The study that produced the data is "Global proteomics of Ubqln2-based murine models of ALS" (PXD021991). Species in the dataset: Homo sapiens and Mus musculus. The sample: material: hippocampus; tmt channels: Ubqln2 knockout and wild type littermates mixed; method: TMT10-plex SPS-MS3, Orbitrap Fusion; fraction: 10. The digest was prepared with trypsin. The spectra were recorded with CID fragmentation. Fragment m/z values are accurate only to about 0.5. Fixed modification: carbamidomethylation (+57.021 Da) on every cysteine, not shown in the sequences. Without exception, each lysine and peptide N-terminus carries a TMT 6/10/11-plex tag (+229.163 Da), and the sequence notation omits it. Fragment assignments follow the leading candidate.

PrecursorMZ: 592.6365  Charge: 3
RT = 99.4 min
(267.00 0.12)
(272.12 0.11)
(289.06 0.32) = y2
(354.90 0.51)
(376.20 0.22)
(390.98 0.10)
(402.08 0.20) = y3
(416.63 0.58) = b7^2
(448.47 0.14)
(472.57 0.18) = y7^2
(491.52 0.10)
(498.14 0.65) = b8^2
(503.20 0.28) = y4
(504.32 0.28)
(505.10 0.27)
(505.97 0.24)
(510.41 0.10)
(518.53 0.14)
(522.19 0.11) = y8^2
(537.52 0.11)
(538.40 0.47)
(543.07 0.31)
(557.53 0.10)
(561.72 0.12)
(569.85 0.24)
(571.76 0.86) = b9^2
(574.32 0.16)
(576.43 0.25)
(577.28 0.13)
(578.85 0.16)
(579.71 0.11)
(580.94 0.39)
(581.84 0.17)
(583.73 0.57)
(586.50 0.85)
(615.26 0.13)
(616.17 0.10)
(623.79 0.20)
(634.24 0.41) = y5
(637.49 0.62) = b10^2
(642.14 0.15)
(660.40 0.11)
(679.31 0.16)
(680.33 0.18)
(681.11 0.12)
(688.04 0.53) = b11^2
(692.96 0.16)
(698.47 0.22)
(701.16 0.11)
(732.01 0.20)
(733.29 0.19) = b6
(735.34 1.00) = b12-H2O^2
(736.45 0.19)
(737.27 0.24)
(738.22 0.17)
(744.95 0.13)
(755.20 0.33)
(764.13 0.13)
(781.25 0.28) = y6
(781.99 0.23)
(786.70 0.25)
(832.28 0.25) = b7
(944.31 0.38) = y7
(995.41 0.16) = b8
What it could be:
1. SGGSSQVYFMTLNR	99%
Molecular formula: C74[13C]4H123N20[15N]O24S
Precursor error: +0.1 ppm
Matched intensity: 41%
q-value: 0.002
Measured neutral mass: 1774.888 Da
Order taken from the database: S1-Q6, N13-R14